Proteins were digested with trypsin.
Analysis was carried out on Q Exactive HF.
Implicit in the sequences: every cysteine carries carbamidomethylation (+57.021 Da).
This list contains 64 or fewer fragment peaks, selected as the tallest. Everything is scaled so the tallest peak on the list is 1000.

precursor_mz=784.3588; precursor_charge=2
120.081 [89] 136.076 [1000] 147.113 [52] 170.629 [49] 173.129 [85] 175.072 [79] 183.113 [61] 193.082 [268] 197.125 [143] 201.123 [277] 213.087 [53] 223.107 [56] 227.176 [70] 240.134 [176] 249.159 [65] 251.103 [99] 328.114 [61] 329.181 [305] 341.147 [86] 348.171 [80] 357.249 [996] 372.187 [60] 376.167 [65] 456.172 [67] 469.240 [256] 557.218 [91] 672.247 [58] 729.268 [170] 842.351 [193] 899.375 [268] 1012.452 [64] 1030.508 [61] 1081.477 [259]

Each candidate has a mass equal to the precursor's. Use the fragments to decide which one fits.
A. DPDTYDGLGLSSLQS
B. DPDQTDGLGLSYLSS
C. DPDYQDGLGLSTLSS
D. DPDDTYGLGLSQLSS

DPDQTDGLGLSYLSS, option B.

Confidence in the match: secure
Fragment assignments: 136.076 immonium Y; 173.129 internal LS-CO; 175.072 y2-H2O; 183.113 internal LS-H2O; 193.082 y2; 201.123 internal LS; 213.087 b2; 223.107 internal SY-CO; 251.103 internal SY; 328.114 b3; 341.147 internal PDQ; 456.172 b4; 557.218 b5; 672.247 b6; 729.268 b7; 842.351 b8; 899.375 b9; 1012.452 b10; 1081.477 b11-H2O